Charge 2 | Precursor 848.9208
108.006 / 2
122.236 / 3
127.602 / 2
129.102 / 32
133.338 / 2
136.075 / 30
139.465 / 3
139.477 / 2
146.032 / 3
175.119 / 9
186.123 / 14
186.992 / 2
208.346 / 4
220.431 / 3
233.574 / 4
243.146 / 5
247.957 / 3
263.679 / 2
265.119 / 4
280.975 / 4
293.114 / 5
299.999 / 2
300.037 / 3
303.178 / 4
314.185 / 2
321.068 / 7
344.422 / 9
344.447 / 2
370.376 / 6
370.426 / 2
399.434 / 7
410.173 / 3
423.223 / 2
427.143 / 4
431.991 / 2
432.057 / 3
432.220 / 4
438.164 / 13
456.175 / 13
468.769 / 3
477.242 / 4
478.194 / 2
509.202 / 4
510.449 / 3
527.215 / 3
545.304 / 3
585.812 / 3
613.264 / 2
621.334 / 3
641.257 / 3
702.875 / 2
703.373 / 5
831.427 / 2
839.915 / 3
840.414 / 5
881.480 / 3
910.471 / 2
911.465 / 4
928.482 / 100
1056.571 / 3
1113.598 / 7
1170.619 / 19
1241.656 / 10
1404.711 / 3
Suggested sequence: EYYAGGKPQGTIEQR (confident)
Modified residues: none
Elemental formula: C74H113N21O25
Share of listed intensity explained: 67%
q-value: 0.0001
Precursor neutral mass: 1695.827 Da
Order not fixed by the main ion series: E1-Y2, G10-T11
Peak annotations:
108.006 / 2 unknown
122.236 / 3 unknown
127.602 / 2 unknown
129.102 / 32 unknown
133.338 / 2 unknown
136.075 / 30 imm. Y
139.465 / 3 unknown
139.477 / 2 unknown
146.032 / 3 unknown
175.119 / 9 y1
186.123 / 14 GK internal
186.992 / 2 unknown
208.346 / 4 unknown
220.431 / 3 unknown
233.574 / 4 unknown
243.146 / 5 GGK internal
247.957 / 3 unknown
263.679 / 2 unknown
265.119 / 4 a2
280.975 / 4 unknown
293.114 / 5 b2
299.999 / 2 unknown
300.037 / 3 unknown
303.178 / 4 y2
314.185 / 2 AGGK internal
321.068 / 7 unknown
344.422 / 9 unknown
344.447 / 2 unknown
370.376 / 6 unknown
370.426 / 2 unknown
399.434 / 7 unknown
410.173 / 3 unknown
423.223 / 2 unknown
427.143 / 4 unknown
431.991 / 2 unknown
432.057 / 3 unknown
432.220 / 4 y3
438.164 / 13 b3-H2O
456.175 / 13 b3
468.769 / 3 unknown
477.242 / 4 unknown
478.194 / 2 unknown
509.202 / 4 b4-H2O
510.449 / 3 unknown
527.215 / 3 b4
545.304 / 3 y4
585.812 / 3 y11 2+
613.264 / 2 a6
621.334 / 3 y12 2+
641.257 / 3 b6
702.875 / 2 y13 2+
703.373 / 5 y6
831.427 / 2 y7
839.915 / 3 prec-H2O 2+
840.414 / 5 prec-NH3 2+
881.480 / 3 unknown
910.471 / 2 y8-H2O
911.465 / 4 y8-NH3
928.482 / 100 y8
1056.571 / 3 y9
1113.598 / 7 y10
1170.619 / 19 y11
1241.656 / 10 y12
1404.711 / 3 y13

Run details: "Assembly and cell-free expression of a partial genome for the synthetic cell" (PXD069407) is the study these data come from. Proteolysis was carried out with trypsin. Instrument used: Q Exactive.